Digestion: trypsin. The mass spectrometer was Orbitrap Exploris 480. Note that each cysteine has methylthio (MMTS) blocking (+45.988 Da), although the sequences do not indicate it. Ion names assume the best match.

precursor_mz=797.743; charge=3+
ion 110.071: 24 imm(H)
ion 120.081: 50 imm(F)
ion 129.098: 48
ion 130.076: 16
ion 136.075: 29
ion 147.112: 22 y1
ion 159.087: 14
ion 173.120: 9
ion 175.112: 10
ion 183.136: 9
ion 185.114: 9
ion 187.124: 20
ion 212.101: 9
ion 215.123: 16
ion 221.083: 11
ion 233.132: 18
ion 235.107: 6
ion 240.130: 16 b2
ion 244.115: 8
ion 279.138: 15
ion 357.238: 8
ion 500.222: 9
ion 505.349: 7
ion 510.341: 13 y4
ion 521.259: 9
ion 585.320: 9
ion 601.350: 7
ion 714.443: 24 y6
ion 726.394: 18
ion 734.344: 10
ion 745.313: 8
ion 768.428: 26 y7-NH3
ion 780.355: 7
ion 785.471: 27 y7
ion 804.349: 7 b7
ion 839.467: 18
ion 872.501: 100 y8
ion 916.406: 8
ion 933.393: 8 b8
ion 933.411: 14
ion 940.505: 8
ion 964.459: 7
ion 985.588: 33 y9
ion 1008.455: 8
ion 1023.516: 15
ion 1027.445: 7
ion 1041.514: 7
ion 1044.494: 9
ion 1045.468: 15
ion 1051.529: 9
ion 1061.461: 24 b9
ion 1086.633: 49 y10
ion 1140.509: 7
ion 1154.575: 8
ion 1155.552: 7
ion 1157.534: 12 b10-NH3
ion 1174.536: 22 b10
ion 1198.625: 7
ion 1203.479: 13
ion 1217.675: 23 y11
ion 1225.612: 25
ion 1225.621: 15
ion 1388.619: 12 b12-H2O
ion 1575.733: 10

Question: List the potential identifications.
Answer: [Gln->pyro-Glu]-QKTTM[Oxidation]TNEQLMTISAGFHLLK (almost certain, 99%)